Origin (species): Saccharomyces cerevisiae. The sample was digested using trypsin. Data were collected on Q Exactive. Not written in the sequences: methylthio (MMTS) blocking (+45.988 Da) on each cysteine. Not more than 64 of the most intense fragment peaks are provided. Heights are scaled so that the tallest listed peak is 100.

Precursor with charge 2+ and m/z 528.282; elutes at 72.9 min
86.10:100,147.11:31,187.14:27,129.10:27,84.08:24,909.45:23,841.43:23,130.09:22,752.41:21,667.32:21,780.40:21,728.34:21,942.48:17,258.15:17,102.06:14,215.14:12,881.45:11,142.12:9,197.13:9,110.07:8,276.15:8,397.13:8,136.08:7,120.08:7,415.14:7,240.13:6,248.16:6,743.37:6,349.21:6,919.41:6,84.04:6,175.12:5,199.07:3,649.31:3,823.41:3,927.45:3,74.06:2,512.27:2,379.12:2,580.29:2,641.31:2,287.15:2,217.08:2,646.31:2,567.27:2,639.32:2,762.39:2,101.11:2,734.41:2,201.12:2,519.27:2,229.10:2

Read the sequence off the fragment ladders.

The precursor sits at m/z 528.282 with charge 2+, so the neutral mass is 1054.549 Da.

Reading the y ions from the C-terminus, with water plus a proton (19.018) as the start:
y1 147.11: +128.09 = K
y2 248.16: +101.05 = T
y3 349.21: +101.05 = T
y4 512.27: +163.06 = Y
y5 641.31: +129.04 = E
y6 728.34: +87.03 = S
y7 841.43: +113.09 = L/I
y8 942.48: +101.05 = T
What is left from the last y ion to MH+: 113.08 = L/I

With a proton (1.007) as the starting point, the b ladder from the N-terminus reads:
b2 215.14: +214.13 = a mass that would fit L/I + T
b ion 909.45: +694.31 = an unresolved gap
From the final b ion to the full peptide (MH+, water subtracted): 128.10 = K

So the match is ITLSEYTTK, and its mass works out to 1054.555 Da. Note that the steps do not separate L from I.

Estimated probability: 0.99
Ions assigned: 74.06 [immonium T] | 84.04 [immonium E-H2O] | 84.08 [immonium K-NH3] | 86.10 [immonium L/I] | 101.11 [immonium K] | 102.06 [immonium E] | 129.10 [y1-H2O] | 130.09 [y1-NH3] | 136.08 [immonium Y] | 147.11 [y1] | 187.14 [a2] | 197.13 [b2-H2O] | 199.07 [internal-SE-H2O] | 201.12 [internal-LS] | 215.14 [b2] | 217.08 [internal-SE] | 248.16 [y2] | 349.21 [y3] | 512.27 [y4] | 519.27 [p-H2O^2] | 641.31 [y5] | 728.34 [y6] | 823.41 [y7-H2O] | 841.43 [y7] | 881.45 [a8] | 909.45 [b8] | 942.48 [y8]